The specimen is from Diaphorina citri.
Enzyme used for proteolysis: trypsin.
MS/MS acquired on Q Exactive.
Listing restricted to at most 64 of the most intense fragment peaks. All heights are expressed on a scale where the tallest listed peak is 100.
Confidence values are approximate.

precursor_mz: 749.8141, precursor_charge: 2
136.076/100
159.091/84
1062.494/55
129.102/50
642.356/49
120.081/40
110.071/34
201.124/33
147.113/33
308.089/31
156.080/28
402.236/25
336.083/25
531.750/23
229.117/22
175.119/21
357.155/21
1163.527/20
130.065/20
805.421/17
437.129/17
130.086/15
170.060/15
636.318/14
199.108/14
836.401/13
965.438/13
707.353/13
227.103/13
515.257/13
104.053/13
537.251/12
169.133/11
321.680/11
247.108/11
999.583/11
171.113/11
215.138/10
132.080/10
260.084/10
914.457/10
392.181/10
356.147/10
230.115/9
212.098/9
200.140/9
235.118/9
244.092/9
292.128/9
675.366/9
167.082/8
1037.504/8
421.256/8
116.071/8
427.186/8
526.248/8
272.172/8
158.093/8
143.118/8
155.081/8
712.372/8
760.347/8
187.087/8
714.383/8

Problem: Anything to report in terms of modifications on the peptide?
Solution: Yes, the peptide bears methylthio (MMTS) blocking on C2 and methylthio (MMTS) blocking on C10.

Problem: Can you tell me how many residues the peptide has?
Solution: The peptide is 12 residues long.

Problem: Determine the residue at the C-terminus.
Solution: Residue: lysine (K).

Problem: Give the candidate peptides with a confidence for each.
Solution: WC[Methylthio]TPEEAVQC[Methylthio]IK (99%)

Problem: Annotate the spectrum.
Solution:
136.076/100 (?)
159.091/84 (immonium W)
1062.494/55 (y9)
129.102/50 (y1-H2O)
642.356/49 (?)
120.081/40 (?)
110.071/34 (?)
201.124/33 (?)
147.113/33 (y1)
308.089/31 (a2)
156.080/28 (?)
402.236/25 (?)
336.083/25 (b2)
531.750/23 (y9 2+)
229.117/22 (?)
175.119/21 (?)
357.155/21 (?)
1163.527/20 (?)
130.065/20 (?)
805.421/17 (?)
437.129/17 (b3)
130.086/15 (y1-NH3)
170.060/15 (?)
636.318/14 (y5)
199.108/14 (?)
836.401/13 (y7)
965.438/13 (y8)
707.353/13 (y6)
227.103/13 (?)
515.257/13 (?)
104.053/13 (?)
537.251/12 (y4)
169.133/11 (?)
321.680/11 (?)
247.108/11 (?)
999.583/11 (?)
171.113/11 (?)
215.138/10 (?)
132.080/10 (?)
260.084/10 (?)
914.457/10 (?)
392.181/10 (?)
356.147/10 (PEE internal)
230.115/9 (?)
212.098/9 (?)
200.140/9 (?)
235.118/9 (?)
244.092/9 (?)
292.128/9 (?)
675.366/9 (?)
167.082/8 (?)
1037.504/8 (?)
421.256/8 (?)
116.071/8 (?)
427.186/8 (?)
526.248/8 (PEEAV internal)
272.172/8 (?)
158.093/8 (?)
143.118/8 (?)
155.081/8 (?)
712.372/8 (?)
760.347/8 (?)
187.087/8 (?)
714.383/8 (?)